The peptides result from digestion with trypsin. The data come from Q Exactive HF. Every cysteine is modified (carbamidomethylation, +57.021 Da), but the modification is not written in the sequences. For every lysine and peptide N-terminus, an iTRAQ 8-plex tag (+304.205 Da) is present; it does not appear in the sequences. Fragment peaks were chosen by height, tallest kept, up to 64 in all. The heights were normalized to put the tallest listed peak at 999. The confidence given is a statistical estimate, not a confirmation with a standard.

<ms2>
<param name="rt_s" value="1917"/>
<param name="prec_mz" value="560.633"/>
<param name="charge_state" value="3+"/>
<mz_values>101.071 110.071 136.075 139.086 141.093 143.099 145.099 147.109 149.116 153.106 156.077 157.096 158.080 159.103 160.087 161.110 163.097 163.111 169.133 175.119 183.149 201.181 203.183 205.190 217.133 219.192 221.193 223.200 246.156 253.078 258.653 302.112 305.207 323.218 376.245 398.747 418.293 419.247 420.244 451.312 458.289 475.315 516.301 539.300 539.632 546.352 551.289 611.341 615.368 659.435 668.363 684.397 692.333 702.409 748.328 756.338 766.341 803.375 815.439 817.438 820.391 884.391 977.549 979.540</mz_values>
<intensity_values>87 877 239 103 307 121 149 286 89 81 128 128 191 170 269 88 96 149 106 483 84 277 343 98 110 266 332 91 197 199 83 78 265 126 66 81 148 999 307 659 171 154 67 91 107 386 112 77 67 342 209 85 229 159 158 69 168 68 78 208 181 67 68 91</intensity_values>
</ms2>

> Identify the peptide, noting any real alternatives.
LGAIHQGYM(ox)VDR
Chance of being right: 99%

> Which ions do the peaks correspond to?
175.12 -> y1, 756.34 -> y6, 884.39 -> y7, 418.29 -> b1, 475.32 -> b2, 546.35 -> b3, 659.44 -> b4, 398.75 -> b5 2+, 692.33 -> y6-CH4SO, 820.39 -> y7-CH4SO, 539.30 -> parent-CH4SO 3+, 101.07 -> imm(Q), 110.07 -> imm(H), 136.08 -> imm(Y), 539.63 -> parent-CH4SO 3+ M+1

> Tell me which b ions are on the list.
b1, b2, b3, b4 and b5.